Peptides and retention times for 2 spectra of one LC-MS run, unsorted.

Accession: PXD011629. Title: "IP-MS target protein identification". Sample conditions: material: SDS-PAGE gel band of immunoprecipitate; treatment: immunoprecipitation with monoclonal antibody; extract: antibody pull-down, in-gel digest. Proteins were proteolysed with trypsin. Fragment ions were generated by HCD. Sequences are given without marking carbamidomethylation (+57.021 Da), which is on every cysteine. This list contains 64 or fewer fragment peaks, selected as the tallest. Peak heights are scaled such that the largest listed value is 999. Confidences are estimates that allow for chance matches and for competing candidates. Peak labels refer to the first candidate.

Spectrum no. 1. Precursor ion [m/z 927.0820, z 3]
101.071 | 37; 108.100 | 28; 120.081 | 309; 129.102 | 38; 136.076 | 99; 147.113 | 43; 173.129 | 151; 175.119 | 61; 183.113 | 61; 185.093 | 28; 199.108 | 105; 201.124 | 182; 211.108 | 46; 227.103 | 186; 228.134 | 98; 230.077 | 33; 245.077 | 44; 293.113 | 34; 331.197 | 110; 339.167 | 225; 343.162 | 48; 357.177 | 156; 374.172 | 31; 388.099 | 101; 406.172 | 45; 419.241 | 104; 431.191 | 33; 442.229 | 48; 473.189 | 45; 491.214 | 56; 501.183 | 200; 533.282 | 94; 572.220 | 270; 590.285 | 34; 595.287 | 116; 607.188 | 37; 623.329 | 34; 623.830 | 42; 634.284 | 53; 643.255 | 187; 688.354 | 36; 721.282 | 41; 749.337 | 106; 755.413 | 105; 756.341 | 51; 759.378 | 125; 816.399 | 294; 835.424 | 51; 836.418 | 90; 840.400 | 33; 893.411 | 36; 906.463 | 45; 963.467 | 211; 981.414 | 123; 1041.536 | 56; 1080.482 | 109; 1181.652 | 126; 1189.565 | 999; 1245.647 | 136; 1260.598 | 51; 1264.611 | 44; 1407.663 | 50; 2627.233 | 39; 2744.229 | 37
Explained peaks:
imm. Q: 101.07
imm. F: 120.08
imm. Y: 136.08
y1+: 175.12
internal-PT: 199.11
a2+: 201.12
b2-H2O+: 211.11
internal-PE: 227.10
internal-VQ: 228.13
internal-YE: 293.11
b3-H2O+: 339.17
b3+: 357.18
internal-PEF: 374.17
internal-QYN: 406.17
y3+: 419.24
internal-PEFG: 431.19
internal-PTYE: 491.21
y4+: 533.28
y10++: 595.29
b5+: 634.28
y6+: 759.38
y7+: 816.40
y8+: 963.47
y10+: 1189.57
y11+: 1260.60
y12+: 1407.66
Proposed peptide: EVQYNPTYETM[Oxidation]FAPEFGPENPFR
Confidence in the match: almost certain
Elution time: 53.3 minutes

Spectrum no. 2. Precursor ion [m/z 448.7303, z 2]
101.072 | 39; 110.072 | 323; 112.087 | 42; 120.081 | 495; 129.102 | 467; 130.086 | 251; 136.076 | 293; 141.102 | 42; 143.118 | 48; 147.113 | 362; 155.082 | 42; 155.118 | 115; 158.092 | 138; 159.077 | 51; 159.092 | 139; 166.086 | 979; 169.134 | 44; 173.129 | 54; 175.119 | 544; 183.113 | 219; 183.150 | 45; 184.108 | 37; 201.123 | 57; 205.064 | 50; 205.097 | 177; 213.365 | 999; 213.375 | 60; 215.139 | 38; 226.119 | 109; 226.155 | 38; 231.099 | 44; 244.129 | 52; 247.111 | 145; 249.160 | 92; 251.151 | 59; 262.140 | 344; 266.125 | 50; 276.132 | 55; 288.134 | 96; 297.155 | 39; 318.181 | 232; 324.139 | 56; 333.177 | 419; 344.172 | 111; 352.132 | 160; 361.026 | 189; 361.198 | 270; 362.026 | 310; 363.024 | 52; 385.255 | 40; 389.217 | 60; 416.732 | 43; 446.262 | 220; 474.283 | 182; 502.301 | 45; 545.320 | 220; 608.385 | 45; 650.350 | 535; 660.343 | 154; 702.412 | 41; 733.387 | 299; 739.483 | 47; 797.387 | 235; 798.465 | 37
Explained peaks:
imm. F: 120.08
y1-H2O+: 129.10
y1-NH3+: 130.09
y1+: 147.11
b2-CH4SO+: 183.11
y2-H2O+: 244.13
b2+: 247.11
y2+: 262.14
internal-GFL: 318.18
y3+: 333.18
internal-M[Oxidation]GF: 352.13
internal-GFLA: 389.22
precursor-CH4SO++: 416.73
y4+: 446.26
y6+: 650.35
y7-CH4SO+: 733.39
y7+: 797.39
Proposed peptide: VM[Oxidation]GFLADK
Confidence in the match: almost certain
Elution time: 34.2 minutes